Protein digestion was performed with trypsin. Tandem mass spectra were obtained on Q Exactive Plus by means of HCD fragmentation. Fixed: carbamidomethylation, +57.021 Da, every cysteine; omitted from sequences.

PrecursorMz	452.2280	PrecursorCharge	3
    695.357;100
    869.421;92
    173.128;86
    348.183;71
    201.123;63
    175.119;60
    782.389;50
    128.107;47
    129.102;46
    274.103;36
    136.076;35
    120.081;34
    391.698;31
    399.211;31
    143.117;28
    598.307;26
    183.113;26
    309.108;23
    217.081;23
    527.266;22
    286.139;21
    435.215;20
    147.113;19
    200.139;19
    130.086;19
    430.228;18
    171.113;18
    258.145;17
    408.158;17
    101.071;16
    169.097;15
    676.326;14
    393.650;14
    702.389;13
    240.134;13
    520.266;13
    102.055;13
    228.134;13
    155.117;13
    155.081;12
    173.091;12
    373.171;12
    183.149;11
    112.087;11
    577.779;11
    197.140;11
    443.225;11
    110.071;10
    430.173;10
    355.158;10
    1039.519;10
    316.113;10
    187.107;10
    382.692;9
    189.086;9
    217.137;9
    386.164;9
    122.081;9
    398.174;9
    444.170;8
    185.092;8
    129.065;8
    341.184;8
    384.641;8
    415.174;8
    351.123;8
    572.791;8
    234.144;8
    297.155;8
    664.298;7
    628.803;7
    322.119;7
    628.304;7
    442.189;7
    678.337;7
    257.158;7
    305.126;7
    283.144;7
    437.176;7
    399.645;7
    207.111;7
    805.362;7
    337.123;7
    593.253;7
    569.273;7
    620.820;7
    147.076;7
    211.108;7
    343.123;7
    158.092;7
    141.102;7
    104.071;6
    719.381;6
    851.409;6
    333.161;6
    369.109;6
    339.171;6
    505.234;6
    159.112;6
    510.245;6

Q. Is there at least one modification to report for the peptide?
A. No.

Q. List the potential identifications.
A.
1. VTDGLSSPAQSHR [almost certain]

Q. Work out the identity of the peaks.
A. {"175.119": "y1 +R", "399.211": "y3 +SH", "527.266": "y4 +Q", "598.307": "y5 +A", "695.357": "y6 +P", "348.183": "y6^2", "782.389": "y7 +S", "391.698": "y7^2", "869.421": "y8 +S", "435.215": "y8^2", "1039.519": "y10 +GL", "520.266": "y10^2", "577.779": "y11^2 +D", "628.304": "y12^2 +T", "201.123": "b2 +VT", "373.171": "b4 +DG", "158.092": "y1-NH3", "510.245": "y4-NH3", "678.337": "y6-NH3", "382.692": "y7-H2O^2", "851.409": "y8-H2O", "569.273": "y11-NH3^2", "183.113": "b2-H2O", "355.158": "b4-H2O", "173.128": "a2", "141.102": "internal PA-CO", "143.117": "internal GL-CO", "169.097": "internal PA", "171.113": "internal GL", "185.092": "internal SP", "189.086": "internal TD-CO", "217.081": "internal TD", "240.134": "internal GLS-H2O", "258.145": "internal GLS", "274.103": "internal TDG", "286.139": "internal DGL", "297.155": "internal PAQ", "101.071": "Q immonium", "110.071": "H immonium", "112.087": "R-NH3 immonium", "628.803": "y12^2 M+1"}

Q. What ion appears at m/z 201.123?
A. The m/z 201.123 peak is b2, meaning the first 2 residues (VT), charge 1+.

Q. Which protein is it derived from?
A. Uncharacterized protein (AXG93_1864s1440, A0A176WRV2), residues 974 to 986 (other genes whose proteins hold it: 1).